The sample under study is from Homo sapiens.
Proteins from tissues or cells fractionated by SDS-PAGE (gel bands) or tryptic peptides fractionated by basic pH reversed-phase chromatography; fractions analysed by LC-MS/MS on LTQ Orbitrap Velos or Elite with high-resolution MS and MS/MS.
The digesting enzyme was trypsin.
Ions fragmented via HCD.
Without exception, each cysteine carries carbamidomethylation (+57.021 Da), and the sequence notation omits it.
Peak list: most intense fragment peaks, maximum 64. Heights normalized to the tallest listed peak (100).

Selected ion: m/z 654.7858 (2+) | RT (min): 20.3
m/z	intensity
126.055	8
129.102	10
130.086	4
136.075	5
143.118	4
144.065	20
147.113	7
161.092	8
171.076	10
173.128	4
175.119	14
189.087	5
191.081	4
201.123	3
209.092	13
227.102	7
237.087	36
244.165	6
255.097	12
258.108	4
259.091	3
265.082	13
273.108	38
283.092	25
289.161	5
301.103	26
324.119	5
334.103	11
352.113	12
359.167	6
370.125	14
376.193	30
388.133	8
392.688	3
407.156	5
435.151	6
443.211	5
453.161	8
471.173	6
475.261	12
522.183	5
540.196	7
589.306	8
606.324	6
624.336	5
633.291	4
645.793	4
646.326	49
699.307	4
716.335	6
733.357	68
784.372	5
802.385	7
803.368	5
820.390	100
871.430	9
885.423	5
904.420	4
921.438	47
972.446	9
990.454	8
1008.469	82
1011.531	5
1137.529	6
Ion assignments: 144.065 a1 | 161.092 int(ST-CO) | 171.076 int(ST-H2O) | 175.119 y1 | 189.087 int(ST) | 273.108 a2 | 283.092 b2-H2O | 289.161 y2 | 301.103 b2 | 359.167 y3-NH3 | 370.125 b3-H2O | 376.193 y3 | 388.133 b3 | 471.173 b4-H2O | 475.261 y4 | 589.306 y5 | 646.326 y6 | 716.335 y7-NH3 | 733.357 y7 | 802.385 y8-H2O | 803.368 y8-NH3 | 820.390 y8 | 921.438 y9 | 990.454 y10-H2O | 1008.469 y10
Interpretation: [Acetyl]-EESTSSGNVSNR 99%
Mods: acetylation on the N-terminus
Molecular formula: C49H81N17O25
Monoisotopic mass: 1307.5590 Da
Precursor error: -1.5 ppm
From protein: Transcription elongation factor A protein 1 (TCEA1, P23193)
Stretches of unproven order: E1-E2